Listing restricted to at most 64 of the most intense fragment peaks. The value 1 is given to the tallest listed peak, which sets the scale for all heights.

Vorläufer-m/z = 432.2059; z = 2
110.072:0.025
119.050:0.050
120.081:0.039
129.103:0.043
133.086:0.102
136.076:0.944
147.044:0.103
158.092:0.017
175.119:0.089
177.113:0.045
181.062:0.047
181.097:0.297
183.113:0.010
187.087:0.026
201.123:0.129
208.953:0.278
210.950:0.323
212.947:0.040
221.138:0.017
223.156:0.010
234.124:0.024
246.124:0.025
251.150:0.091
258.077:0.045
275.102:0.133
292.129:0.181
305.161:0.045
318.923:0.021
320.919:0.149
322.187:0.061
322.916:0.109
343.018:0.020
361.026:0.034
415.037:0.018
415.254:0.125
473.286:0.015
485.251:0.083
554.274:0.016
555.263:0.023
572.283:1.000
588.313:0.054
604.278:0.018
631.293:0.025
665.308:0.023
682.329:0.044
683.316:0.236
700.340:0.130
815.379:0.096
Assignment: YQSYFR (prob. 0.99)
Intensity explained: 55%
Peak identities: 120.081 -> imm F, 136.076 -> imm Y, 158.092 -> y1-NH3+, 175.119 -> y1+, 275.102 -> b2-NH3+, 292.129 -> b2+, 305.161 -> y2-NH3+, 322.187 -> y2+, 485.251 -> y3+, 554.274 -> y4-H2O+, 572.283 -> y4+, 682.329 -> y5-H2O+, 683.316 -> y5-NH3+, 700.340 -> y5+

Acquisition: Sample species: Homo sapiens. Tandem mass spectra were obtained by HCD.